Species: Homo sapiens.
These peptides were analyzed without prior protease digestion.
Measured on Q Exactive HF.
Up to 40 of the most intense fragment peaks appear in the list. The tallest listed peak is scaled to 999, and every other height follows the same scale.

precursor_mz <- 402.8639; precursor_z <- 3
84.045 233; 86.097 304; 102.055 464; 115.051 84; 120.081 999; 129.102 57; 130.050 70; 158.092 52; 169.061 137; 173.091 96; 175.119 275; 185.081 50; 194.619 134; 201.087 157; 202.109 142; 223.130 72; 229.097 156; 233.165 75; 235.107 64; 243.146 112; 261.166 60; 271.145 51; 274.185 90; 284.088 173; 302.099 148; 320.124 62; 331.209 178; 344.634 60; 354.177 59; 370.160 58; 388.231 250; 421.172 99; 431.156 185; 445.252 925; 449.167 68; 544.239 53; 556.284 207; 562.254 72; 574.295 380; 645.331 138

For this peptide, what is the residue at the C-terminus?
R, that is, arginine.

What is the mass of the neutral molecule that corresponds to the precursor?
Neutral mass: 1205.570 Da; formula: (m/z − 1.00728) × 3.

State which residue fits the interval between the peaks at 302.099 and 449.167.
Observed difference: 147.068. Matching residue: phenylalanine (F). Residue mass: 147.068.

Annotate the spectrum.
y1 175.119; y2 274.185; y3 331.209; y4 388.231; y4 2+ 194.619; y5 445.252; y5 2+ 223.130; y6 574.295; y7 645.331; b3 302.099; b4 449.167; b5 562.254; y1-NH3 158.092; y6-H2O 556.284; b2-H2O 169.061; b3-H2O 284.088; b4-H2O 431.156; b5-H2O 544.239; a1 102.055; a4 421.172; internal-GG 115.051; internal-AE-CO 173.091; internal-AE 201.087; internal-GGGV 271.145; internal-GDF 320.124; imm E-H2O 84.045; imm L/I 86.097; imm F 120.081

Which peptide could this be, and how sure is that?
EGDFLAEGGGVR
Match confidence: 0.99
Next best: -

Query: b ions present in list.
b3, b4 and b5.

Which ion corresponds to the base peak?
Ion imm F is the peak at m/z 120.081: the immonium ion of phenylalanine.

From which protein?
Fibrinogen alpha chain (FGA, P02671), residues 24 to 35.

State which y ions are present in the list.
y1, y2, y3, y4, y5, y6 and y7.